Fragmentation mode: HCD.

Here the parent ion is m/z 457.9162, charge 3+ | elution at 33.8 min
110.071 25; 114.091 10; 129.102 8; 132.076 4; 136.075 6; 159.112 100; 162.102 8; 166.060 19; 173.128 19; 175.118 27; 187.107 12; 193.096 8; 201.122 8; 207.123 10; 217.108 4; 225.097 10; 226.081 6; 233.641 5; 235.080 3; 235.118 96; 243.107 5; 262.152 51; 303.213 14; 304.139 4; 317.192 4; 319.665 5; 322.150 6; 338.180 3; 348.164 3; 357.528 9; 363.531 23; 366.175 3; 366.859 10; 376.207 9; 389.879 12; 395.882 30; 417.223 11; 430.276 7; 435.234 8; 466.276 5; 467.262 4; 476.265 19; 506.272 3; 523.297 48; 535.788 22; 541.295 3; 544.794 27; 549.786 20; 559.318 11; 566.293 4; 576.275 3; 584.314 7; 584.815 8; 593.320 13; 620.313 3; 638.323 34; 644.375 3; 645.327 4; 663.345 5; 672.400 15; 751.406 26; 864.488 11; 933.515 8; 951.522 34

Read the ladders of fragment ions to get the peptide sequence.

Since the precursor at m/z 457.9162 has charge 3+, its neutral mass is 1370.727 Da.

Here is the y series, read from the C-terminus and starting from water plus a proton (19.018):
y1 175.118: +156.100 = R
y2 303.213: +128.095 = K
y3 466.276: +163.063 = Y
y4 523.297: +57.021 = G
y5 638.323: +115.026 = a gap consistent with D
y6 751.406: +113.083 = L/I
y7 864.488: +113.082 = L/I
y8 951.522: +87.034 = S
Last y -> MH+ (whole peptide): 420.21 = an unassigned stretch

What the steps support is <gap 420.21>SLL<gap 115.026>GYKR; they leave the rest open. Mass does not tell L from I, so L stands for either.

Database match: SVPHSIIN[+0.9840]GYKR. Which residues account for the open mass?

The gap of 420.21 is SVPH, calculated 420.212.
The gap of 115.026 is N[+0.9840], calculated 115.027.
The whole peptide comes to 1370.731 Da, against 1370.727 measured.

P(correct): 0.99
Annotated peaks: 110.071 = immonium H, 136.075 = immonium Y, 159.112 = a2, 173.128 = internal SI-CO, 175.118 = y1, 187.107 = b2, 201.122 = internal SI, 207.123 = internal PH-CO, 225.097 = internal HS, 233.641 = y3²⁺, 235.118 = internal PH, 262.152 = y4²⁺, 303.213 = y2, 304.139 = internal PHS-H2O, 319.665 = y5²⁺, 322.150 = internal PHS, 338.180 = internal HSI, 363.531 = y9³⁺, 376.207 = y6²⁺, 395.882 = y10³⁺, 435.234 = internal PHSI, 466.276 = y3, 467.262 = y8-H2O²⁺, 476.265 = y8²⁺, 506.272 = y4-NH3, 523.297 = y4, 535.788 = y9-H2O²⁺, 544.794 = y9²⁺, 584.314 = y10-H2O²⁺, 584.815 = y10-H2O²⁺ iso1, 593.320 = y10²⁺, 638.323 = y5, 663.345 = internal PHSIIN[+0.9840], 751.406 = y6, 864.488 = y7, 933.515 = y8-H2O, 951.522 = y8